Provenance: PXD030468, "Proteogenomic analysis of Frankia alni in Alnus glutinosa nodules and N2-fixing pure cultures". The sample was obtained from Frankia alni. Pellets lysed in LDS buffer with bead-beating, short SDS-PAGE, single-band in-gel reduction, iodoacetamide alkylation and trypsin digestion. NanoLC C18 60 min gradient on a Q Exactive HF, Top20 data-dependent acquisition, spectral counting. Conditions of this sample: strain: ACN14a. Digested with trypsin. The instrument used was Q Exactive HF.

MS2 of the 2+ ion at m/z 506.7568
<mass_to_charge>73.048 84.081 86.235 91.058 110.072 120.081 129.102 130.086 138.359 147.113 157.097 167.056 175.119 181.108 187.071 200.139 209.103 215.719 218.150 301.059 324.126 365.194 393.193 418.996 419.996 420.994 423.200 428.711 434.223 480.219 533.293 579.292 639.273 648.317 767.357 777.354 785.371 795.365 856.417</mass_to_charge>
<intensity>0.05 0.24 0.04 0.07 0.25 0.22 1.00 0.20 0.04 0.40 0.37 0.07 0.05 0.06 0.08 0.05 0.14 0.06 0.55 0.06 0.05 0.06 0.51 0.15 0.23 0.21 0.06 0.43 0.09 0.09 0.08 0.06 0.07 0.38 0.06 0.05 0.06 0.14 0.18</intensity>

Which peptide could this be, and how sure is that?
1. GVAHDVSEAK (prob. 0.99)

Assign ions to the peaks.
y1 147.11; y2 218.15; y4 434.22; y5 533.29; y6 648.32; y7 785.37; y7^2+ 393.19; y8 856.42; y8^2+ 428.71; b2 157.10; b4 365.19; b5 480.22; b6 579.29; b8 795.37; y1-NH3 130.09; y7-H2O 767.36; b8-H2O 777.35; a2 129.10; a3 200.14; internal AH-CO 181.11; internal AH 209.10; internal VAHD 423.20; K-NH3 immonium 84.08; H immonium 110.07

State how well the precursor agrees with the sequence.
Theoretical m/z 506.7565; mass error +0.5 ppm.

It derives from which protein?
Aspartokinase (ask, Q0RT24), residues 257 to 266.

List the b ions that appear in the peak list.
b2, b4, b5, b6 and b8.

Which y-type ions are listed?
y1, y2, y4, y5, y6, y7 and y8.